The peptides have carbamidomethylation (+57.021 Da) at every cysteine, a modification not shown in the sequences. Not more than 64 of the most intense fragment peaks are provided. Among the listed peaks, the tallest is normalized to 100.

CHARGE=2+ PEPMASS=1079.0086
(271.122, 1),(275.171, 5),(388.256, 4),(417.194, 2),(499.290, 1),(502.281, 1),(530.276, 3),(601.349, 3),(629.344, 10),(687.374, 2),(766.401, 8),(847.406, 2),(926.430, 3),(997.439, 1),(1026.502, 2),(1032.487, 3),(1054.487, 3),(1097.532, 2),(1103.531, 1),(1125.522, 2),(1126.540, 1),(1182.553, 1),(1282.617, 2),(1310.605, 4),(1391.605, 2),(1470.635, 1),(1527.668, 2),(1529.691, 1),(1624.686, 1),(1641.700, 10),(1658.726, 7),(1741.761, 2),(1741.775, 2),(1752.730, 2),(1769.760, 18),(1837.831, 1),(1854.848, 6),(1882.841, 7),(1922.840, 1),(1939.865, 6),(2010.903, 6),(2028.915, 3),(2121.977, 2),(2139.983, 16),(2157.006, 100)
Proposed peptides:
1. MREIVHCQAGQCGNQIGAK, probability 0.99
Theoretical neutral mass: 2156.0037 Da
Share of listed intensity explained: 86%
Bond coverage: 16 of 18
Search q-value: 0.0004
Precursor neutral mass: 2156.003 Da
Order not fixed by the main ion series: M1-E3
Peaks accounted for: y3 275.171; y4 388.256; y7 687.374; y8 847.406; y10 1032.487; y11 1103.531; y13 1391.605; b3 417.194; b4 530.276; b5 629.344; b6 766.401; b7 926.430; b8 1054.487; b9 1125.522; b10 1182.553; b11 1310.605; b12 1470.635; b13 1527.668; b14 1641.700; b15 1769.760; b16 1882.841; b17 1939.865; b18 2010.903; y5-NH3 499.290; b2-NH3 271.122; b14-NH3 1624.686; b15-NH3 1752.730; b17-NH3 1922.840; b18-NH3++ 997.439; a4 502.281; a5 601.349; a9 1097.532; a11 1282.617; a15 1741.761; a16 1854.848; precursor 2157.006

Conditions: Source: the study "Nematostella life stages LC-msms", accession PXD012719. Taxon: Nematostella vectensis. Enzyme: trypsin. MS used: Q Exactive. The software merged each recognised isotope cluster into one peak at charge 1.